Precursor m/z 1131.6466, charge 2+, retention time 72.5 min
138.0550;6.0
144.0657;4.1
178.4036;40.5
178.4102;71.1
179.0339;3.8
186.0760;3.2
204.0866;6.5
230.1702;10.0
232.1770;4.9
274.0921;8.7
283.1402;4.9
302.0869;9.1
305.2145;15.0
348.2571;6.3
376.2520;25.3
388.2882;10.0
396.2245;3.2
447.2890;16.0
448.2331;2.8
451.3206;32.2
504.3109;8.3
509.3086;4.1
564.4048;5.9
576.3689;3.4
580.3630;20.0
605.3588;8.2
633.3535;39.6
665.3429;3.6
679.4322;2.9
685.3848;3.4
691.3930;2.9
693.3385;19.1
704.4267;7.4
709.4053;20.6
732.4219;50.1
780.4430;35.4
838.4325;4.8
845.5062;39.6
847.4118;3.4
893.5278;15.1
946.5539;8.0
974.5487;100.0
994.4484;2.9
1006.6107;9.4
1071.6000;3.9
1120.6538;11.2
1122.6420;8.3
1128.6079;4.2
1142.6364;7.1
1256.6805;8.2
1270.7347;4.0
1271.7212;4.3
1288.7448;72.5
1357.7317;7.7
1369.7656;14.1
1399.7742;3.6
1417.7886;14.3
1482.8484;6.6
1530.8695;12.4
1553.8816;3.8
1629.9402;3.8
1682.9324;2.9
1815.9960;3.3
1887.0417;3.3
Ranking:
1) (tmtpro)-AAGEVLEPANLLAEEK(tmtpro), near certain, 99%
Calculated mass: 2261.2764 Da; Mass error: +1.0 ppm; Cleavages seen: 15 of 15; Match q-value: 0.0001; Species: Homo sapiens
Assignments: 451.3206 = y1 +K(tmtpro), 580.3630 = y2 +E, 709.4053 = y3 +E, 780.4430 = y4 +A, 893.5278 = y5 +L, 1006.6107 = y6 +L, 1120.6538 = y7 +N, 1288.7448 = y9 +PA, 1417.7886 = y10 +E, 1530.8695 = y11 +L, 1629.9402 = y12 +V, 1815.9960 = y14 +GE, 1887.0417 = y15 +A, 376.2520 = b1 +(tmtpro)-A, 447.2890 = b2 +A, 504.3109 = b3 +G, 633.3535 = b4 +E, 732.4219 = b5 +V, 845.5062 = b6 +L, 974.5487 = b7 +E, 1071.6000 = b8 +P, 1142.6364 = b9 +A, 1256.6805 = b10 +N, 1369.7656 = b11 +L, 1482.8484 = b12 +L, 1553.8816 = b13 +A, 1682.9324 = b14 +E, 691.3930 = y3-18, 1270.7347 = y9-18, 1271.7212 = y9-17, 1399.7742 = y10-18, 348.2571 = a1, 605.3588 = a4, 704.4267 = a5, 946.5539 = a7, 1122.6420 = precursor-18^2, 283.1402 = PAN internal, 396.2245 = PANL internal, 509.3086 = PANLL internal, 305.2145 = tag ion

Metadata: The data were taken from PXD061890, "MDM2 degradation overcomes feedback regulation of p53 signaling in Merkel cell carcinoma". Biological source: Homo sapiens. Proteins were proteolysed with trypsin. Instrument = Orbitrap Fusion Lumos; fragmentation = HCD.